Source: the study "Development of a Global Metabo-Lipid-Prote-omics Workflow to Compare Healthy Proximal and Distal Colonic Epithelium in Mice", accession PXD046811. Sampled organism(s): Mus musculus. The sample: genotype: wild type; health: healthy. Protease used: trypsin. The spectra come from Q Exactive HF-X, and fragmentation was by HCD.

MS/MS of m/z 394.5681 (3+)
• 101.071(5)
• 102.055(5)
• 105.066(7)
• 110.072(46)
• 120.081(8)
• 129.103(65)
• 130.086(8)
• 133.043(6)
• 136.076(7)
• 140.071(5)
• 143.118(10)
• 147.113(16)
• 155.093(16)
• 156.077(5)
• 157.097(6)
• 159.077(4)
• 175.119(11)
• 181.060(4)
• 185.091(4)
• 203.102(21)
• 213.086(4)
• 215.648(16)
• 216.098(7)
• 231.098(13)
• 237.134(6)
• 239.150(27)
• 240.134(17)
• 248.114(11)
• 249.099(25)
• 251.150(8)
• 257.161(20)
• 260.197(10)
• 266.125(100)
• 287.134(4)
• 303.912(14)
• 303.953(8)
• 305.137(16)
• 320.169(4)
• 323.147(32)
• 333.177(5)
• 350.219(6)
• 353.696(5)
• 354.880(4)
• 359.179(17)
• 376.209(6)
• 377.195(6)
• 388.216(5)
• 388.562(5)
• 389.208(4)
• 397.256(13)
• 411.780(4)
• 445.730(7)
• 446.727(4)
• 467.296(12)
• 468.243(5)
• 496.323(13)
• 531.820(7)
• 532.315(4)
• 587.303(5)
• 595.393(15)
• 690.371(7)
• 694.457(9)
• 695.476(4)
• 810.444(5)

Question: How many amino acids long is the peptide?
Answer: The peptide has 10 residues.

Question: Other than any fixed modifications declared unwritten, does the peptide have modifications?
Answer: Negative.

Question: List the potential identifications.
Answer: TEEKVVVHLK
Confidence: confident
Also possible: none close

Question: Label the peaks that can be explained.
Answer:
- E immonium, 102.055
- H immonium, 110.072
- y1-H2O, 129.103
- y1-NH3, 130.086
- y1, 147.113
- a2, 203.102
- b2-H2O, 213.086
- b2, 231.098
- y2, 260.197
- internal VHL, 350.219
- precursor-H2O(3+), 388.562
- y3, 397.256
- y7(2+), 411.780
- y8-H2O(2+), 467.296
- y4, 496.323
- y9-H2O(2+), 531.820
- y9-NH3(2+), 532.315
- b5, 587.303
- y5, 595.393
- y6, 694.457

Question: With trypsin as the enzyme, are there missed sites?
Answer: It contains 1, located after K4.